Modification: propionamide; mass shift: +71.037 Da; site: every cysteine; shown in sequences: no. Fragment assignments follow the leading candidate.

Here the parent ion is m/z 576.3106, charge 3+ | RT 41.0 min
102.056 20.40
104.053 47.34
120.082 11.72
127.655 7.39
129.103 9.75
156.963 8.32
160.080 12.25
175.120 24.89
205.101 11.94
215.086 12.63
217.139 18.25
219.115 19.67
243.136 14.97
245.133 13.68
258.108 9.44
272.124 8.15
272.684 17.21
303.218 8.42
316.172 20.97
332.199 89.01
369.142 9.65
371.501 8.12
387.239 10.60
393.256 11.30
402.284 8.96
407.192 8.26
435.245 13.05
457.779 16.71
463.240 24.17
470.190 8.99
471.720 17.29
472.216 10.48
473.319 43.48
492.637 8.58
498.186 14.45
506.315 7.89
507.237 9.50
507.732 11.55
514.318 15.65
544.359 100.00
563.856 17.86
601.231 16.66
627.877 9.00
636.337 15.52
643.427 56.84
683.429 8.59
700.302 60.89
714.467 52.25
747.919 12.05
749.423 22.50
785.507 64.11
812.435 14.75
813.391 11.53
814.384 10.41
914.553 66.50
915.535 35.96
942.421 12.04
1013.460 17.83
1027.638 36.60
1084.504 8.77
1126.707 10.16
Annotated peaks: {"102.056": "Imm-E", "104.053": "Imm-M", "175.120": "y1", "243.136": "internal IE", "258.108": "internal EQ", "272.124": "internal EAA", "272.684": "y5++", "303.218": "y2", "393.256": "y8++", "402.284": "y3", "457.779": "y9++", "470.190": "internal DPEQ", "473.319": "y4", "514.318": "y10++", "544.359": "y5", "563.856": "y11++", "601.231": "b5", "627.877": "y12++", "643.427": "y6", "700.302": "b6", "714.467": "y7", "785.507": "y8", "813.391": "b7", "914.553": "y9", "942.421": "b8", "1013.460": "b9", "1027.638": "y10", "1084.504": "b10", "1126.707": "y11"}
Ranked matches:
1. MDPEQVIEAAVAAVKR (99%)
Modified residues: none | Chemical formula: C74H127N21O24S | Calculated monoisotopic mass: 1725.9084 Da | Intensity explained: 61% | Cleavages seen: 12 of 15 | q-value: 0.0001 | Protein match: 2-isopropylmalate synthase (leuA, A0A6N7IPZ7) | Order not shown by the fragments: M1-E4

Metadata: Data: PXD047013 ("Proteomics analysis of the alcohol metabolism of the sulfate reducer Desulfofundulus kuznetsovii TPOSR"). In terms of species, the sample is from Desulfofundulus sp. TPOSR. Sample conditions: strain: TPOSR (DSM 110707); genome: GCF_011393055.1; material: cells; treatment: lactate (20 mM) as electron donor; time: mid-exponential phase. enzyme=trypsin. Fragment spectra were generated by HCD and measured on Orbitrap Exploris 480.